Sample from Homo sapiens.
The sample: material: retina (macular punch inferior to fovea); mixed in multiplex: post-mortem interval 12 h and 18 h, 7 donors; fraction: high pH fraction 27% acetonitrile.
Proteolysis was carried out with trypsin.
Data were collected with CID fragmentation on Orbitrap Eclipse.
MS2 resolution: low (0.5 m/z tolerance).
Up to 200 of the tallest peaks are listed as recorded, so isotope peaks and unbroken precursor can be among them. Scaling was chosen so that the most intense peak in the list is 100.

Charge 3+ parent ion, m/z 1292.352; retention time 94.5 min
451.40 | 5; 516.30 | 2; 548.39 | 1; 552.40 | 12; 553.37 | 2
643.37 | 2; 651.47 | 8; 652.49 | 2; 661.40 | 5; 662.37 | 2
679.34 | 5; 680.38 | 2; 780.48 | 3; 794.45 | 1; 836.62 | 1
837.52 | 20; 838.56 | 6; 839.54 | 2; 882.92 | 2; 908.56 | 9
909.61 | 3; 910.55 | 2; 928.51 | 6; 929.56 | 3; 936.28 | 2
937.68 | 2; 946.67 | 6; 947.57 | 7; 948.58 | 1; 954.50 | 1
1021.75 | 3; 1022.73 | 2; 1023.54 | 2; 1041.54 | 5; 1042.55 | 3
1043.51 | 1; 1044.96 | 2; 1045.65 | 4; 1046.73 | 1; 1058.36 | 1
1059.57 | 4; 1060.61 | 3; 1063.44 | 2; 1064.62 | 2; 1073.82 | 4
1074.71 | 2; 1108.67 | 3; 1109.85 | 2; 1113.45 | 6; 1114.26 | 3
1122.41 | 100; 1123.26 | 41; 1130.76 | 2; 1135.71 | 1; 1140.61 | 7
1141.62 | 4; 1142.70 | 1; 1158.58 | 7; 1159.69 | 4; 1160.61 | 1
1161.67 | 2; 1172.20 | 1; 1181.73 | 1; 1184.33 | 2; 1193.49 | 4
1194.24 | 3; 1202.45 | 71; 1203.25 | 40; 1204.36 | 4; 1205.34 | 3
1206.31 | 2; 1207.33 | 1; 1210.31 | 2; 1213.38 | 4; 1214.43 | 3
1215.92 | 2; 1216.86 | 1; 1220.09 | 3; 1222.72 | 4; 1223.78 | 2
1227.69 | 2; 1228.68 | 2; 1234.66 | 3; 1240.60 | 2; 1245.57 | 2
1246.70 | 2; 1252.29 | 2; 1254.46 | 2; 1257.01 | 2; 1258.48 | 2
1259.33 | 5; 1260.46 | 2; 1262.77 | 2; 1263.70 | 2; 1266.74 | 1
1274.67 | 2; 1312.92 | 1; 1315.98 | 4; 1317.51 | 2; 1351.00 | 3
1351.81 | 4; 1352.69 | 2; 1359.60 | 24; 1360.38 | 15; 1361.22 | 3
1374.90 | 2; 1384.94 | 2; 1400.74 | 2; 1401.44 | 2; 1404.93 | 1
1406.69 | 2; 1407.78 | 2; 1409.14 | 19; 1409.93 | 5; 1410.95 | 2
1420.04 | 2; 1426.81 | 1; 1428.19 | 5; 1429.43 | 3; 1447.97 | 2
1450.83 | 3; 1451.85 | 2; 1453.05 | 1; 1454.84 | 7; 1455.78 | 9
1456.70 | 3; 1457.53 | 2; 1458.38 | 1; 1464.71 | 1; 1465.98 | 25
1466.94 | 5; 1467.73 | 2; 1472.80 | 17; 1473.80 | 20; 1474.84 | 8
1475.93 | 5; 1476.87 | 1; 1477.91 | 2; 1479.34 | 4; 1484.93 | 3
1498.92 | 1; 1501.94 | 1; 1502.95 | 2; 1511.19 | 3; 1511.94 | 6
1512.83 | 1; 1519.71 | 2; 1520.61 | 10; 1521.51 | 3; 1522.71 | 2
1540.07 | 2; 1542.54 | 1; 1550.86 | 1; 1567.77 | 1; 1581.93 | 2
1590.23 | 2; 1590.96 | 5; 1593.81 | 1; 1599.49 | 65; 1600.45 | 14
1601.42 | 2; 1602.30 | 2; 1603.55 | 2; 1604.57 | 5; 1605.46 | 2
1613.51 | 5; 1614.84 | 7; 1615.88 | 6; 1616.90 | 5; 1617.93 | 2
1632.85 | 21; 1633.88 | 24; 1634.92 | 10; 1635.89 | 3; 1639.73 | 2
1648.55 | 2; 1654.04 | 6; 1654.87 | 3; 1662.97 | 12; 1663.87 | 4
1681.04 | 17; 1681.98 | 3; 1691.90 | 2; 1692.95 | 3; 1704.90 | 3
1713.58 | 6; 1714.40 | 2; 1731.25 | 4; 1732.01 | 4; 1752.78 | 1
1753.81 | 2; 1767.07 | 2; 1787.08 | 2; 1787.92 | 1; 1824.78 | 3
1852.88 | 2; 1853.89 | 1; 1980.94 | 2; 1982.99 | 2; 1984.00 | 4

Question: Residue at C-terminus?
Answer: The residue is lysine (K).

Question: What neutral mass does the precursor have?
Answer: 3874.034 Da, obtained as 3 × (m/z − 1.00728).

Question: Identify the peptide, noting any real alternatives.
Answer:
  TELATYPGIIVSNIC[Carbamidomethyl]PGPVQSNIVENSLAGEVTK[TMTpro], 99%

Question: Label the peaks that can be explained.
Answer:
451.40,y1
552.40,y2
553.37,y2+i
651.47,y3
652.49,y3+i
679.34,b6
680.38,b6+i
780.48,y4
837.52,y5
838.56,y5+i
908.56,y6
909.61,y6+i
928.51,b9-H2O
929.56,b9-H2O+i
1021.75,y7
1022.73,y7+i
1041.54,b10-H2O
1042.55,b10-H2O+i
1059.57,b10
1060.61,b10+i
1108.67,y8
1109.85,y8+i
1122.41,y19(2+)
1140.61,b11-H2O
1141.62,b11-H2O+i
1158.58,b11
1159.69,b11+i
1202.45,y20(2+)
1222.72,y9
1223.78,y9+i
1351.81,y10
1352.69,y10+i
1359.60,b13 or y23(2+)
1409.14,y24(2+)
1450.83,y11
1451.85,y11+i
1454.84,b14-H2O
1455.78,b14-NH3
1456.70,b14-NH3+i
1472.80,b14
1614.84,b15-H2O
1632.85,b15
1633.88,b15+i